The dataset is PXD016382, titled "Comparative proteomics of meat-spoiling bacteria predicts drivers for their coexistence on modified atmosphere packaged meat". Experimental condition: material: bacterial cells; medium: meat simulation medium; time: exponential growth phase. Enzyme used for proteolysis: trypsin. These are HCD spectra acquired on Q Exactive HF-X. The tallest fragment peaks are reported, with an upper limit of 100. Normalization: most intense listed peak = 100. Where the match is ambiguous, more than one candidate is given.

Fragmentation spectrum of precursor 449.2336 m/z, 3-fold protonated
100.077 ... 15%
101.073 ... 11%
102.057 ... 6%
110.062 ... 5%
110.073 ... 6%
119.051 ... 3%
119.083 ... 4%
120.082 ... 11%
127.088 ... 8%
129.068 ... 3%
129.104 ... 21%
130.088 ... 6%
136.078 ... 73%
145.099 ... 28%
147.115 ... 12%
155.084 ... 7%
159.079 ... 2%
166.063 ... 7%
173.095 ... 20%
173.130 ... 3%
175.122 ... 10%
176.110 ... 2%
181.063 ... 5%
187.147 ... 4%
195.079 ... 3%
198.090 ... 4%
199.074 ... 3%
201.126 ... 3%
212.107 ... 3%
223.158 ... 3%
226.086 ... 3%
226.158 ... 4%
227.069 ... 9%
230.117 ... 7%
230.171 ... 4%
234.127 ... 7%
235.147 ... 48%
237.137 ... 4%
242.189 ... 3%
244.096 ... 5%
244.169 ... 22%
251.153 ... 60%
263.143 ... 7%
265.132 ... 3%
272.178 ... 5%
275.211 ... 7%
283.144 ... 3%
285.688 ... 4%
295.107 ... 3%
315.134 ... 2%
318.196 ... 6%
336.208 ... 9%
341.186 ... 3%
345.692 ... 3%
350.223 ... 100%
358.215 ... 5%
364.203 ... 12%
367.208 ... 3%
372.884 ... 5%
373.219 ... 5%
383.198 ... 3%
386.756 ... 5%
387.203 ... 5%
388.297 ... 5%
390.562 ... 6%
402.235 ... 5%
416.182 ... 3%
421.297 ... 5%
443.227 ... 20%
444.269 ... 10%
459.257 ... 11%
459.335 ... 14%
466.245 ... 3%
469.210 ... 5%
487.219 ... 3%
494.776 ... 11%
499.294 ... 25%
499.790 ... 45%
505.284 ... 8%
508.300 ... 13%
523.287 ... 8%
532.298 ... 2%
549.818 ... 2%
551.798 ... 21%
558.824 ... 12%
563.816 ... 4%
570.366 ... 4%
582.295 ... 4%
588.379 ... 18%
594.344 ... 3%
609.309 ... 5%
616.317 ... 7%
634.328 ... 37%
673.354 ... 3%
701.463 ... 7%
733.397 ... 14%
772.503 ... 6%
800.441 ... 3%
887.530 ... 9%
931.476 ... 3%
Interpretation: QDGGANLFRPDR, 90%
Precursor error: +18.9 ppm
Share of listed intensity explained: 14%
Residues whose order the peaks leave open: F8-R9, P10-D11
Explained peaks: 551.798 -> y10(2+), 443.227 -> p-18(3+), 120.082 -> imm F, 494.776 -> y8(2+), 101.073 -> a1, 459.257 -> y7(2+), 175.122 -> y1, 227.069 -> b2-17, 523.287 -> y9(2+), 609.309 -> y11(2+), 244.096 -> b2, 402.235 -> y6(2+), 387.203 -> y3, 673.354 -> y5-17, 226.086 -> b2-18, 345.692 -> y5(2+)